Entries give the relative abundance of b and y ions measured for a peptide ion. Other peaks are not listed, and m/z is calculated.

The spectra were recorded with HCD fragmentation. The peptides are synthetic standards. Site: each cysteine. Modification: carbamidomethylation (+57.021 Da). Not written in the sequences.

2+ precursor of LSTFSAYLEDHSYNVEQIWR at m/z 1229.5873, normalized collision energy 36
BEGIN PEAKS
175.119 <37> <y1+>
201.123 <10> <b2+>
302.171 <10> <b3+>
361.198 <31> <y2+>
474.282 <20> <y3+>
536.271 <7> <b5+>
602.341 <49> <y4+>
607.309 <9> <b6+>
666.328 <10> <y10++>
731.383 <33> <y5+>
830.452 <19> <y6+>
944.495 <35> <y7+>
1107.558 <41> <y8+>
1194.590 <80> <y9+>
1331.649 <100> <y10+>
1446.676 <40> <y11+>
1575.719 <30> <y12+>
1688.803 <31> <y13+>
1851.866 <12> <y14+>
1922.903 <12> <y15+>
END PEAKS

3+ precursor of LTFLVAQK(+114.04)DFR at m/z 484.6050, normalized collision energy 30
BEGIN PEAKS
175.119 <9> <y1+>
215.139 <35> <b2+>
322.187 <65> <y2+>
340.180 <3> <y4++>
362.207 <31> <b3+>
404.209 <8> <y5++>
437.214 <23> <y3+>
439.728 <26> <y6++>
475.292 <4> <b4+>
489.262 <32> <y7++>
545.804 <17> <y8++>
574.360 <2> <b5+>
619.338 <13> <y9++>
669.862 <5> <y10++>
679.352 <37> <y4+>
807.411 <37> <y5+>
878.448 <100> <y6+>
977.516 <57> <y7+>
1090.600 <13> <y8+>
END PEAKS

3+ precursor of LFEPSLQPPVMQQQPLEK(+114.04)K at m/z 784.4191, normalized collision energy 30
BEGIN PEAKS
147.113 <4> <y1+>
261.160 <40> <b2+>
364.719 <5> <y5++>
389.251 <14> <y2+>
390.202 <10> <b3+>
518.293 <5> <y3+>
574.287 <2> <b5+>
622.327 <2> <y9++>
631.377 <2> <y4+>
687.371 <3> <b6+>
720.387 <7> <y11++>
728.430 <47> <y5+>
768.914 <100> <y12++>
815.430 <12> <b7+>
856.489 <4> <y6+>
912.483 <1> <b8+>
981.527 <19> <y16++>
984.547 <5> <y7+>
1108.604 <3> <b10+>
1112.606 <5> <y8+>
1243.646 <6> <y9+>
1439.767 <3> <y11+>
1536.820 <17> <y12+>
END PEAKS

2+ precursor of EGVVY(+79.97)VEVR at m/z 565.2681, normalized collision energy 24
BEGIN PEAKS
175.119 <8> <y1+>
187.071 <14> <b2+>
274.187 <10> <y2+>
286.140 <20> <b3+>
385.208 <4> <b4+>
403.230 <13> <y3+>
422.702 <94> <y6++>
472.236 <26> <y7++>
500.747 <4> <y8++>
502.298 <43> <y4+>
628.238 <2> <b5+>
727.306 <2> <b6+>
745.328 <100> <y5+>
844.396 <60> <y6+>
856.349 <2> <b7+>
943.465 <5> <y7+>
1000.486 <2> <y8+>
END PEAKS

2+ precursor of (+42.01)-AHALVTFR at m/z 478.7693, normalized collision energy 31
BEGIN PEAKS
175.119 <11> <y1+>
251.114 <80> <b2+>
322.151 <49> <b3+>
322.187 <5> <y2+>
422.245 <80> <y7++>
423.235 <15> <y3+>
435.235 <14> <b4+>
522.303 <36> <y4+>
534.303 <4> <b5+>
635.388 <75> <y5+>
706.425 <100> <y6+>
843.484 <3> <y7+>
END PEAKS

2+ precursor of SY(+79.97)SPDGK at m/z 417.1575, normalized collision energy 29
BEGIN PEAKS
147.113 <36> <y1+>
204.134 <51> <y2+>
319.161 <48> <y3+>
331.069 <100> <b2+>
416.214 <39> <y4+>
418.101 <29> <b3+>
503.246 <57> <y5+>
746.276 <9> <y6+>
END PEAKS

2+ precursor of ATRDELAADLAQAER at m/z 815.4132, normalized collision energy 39
BEGIN PEAKS
173.092 <18> <b2+>
175.119 <94> <y1+>
304.162 <8> <y2+>
329.193 <18> <b3+>
375.199 <13> <y3+>
379.196 <5> <b7++>
414.714 <3> <b8++>
444.220 <25> <b4+>
472.228 <18> <b9++>
503.257 <10> <y4+>
528.770 <4> <b10++>
573.263 <20> <b5+>
574.294 <16> <y5+>
651.320 <3> <y12++>
663.836 <1> <b13++>
686.347 <11> <b6+>
687.378 <96> <y6+>
729.371 <12> <y13++>
757.384 <12> <b7+>
779.895 <2> <y14++>
802.405 <18> <y7+>
828.421 <8> <b8+>
873.442 <28> <y8+>
943.448 <100> <b9+>
944.480 <61> <y9+>
1056.532 <12> <b10+>
1057.564 <27> <y10+>
1127.569 <15> <b11+>
1186.606 <15> <y11+>
1255.628 <7> <b12+>
1301.633 <18> <y12+>
1326.665 <3> <b13+>
1455.707 <5> <b14+>
END PEAKS

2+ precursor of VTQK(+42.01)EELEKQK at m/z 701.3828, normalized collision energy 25
BEGIN PEAKS
147.113 <19> <y1+>
201.123 <13> <b2+>
275.171 <17> <y2+>
329.182 <4> <b3+>
403.266 <32> <y3+>
499.287 <20> <b4+>
532.309 <20> <y4+>
537.295 <9> <y8++>
601.325 <84> <y9++>
628.330 <19> <b5+>
645.393 <15> <y5+>
651.849 <100> <y10++>
757.373 <13> <b6+>
774.436 <26> <y6+>
870.457 <10> <b7+>
903.478 <42> <y7+>
999.499 <20> <b8+>
1073.584 <34> <y8+>
1127.594 <6> <b9+>
1201.642 <16> <y9+>
1255.653 <16> <b10+>
1302.690 <2> <y10+>
END PEAKS

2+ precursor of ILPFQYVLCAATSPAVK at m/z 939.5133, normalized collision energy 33
BEGIN PEAKS
147.113 <13> <y1+>
227.175 <20> <b2+>
246.181 <10> <y2+>
317.218 <5> <y3+>
324.228 <6> <b3+>
414.271 <77> <y4+>
452.731 <1> <y9++>
501.303 <31> <y5+>
599.355 <3> <b5+>
602.351 <25> <y6+>
673.388 <29> <y7+>
704.369 <6> <y13++>
744.425 <38> <y8+>
762.419 <8> <b6+>
777.903 <2> <y14++>
826.429 <31> <y15++>
861.487 <7> <b7+>
882.971 <8> <y16++>
904.456 <74> <y9+>
974.571 <1> <b8+>
1017.540 <100> <y10+>
1116.608 <55> <y11+>
1279.672 <54> <y12+>
1407.730 <27> <y13+>
1554.798 <8> <y14+>
1651.851 <16> <y15+>
END PEAKS

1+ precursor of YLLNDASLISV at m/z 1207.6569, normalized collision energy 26
BEGIN PEAKS
277.155 <10> <b2+>
390.239 <9> <b3+>
504.282 <14> <b4+>
619.309 <32> <b5+>
690.346 <25> <b6+>
777.378 <55> <b7+>
890.462 <100> <b8+>
931.509 <9> <y9+>
1003.546 <75> <b9+>
1090.578 <18> <b10+>
END PEAKS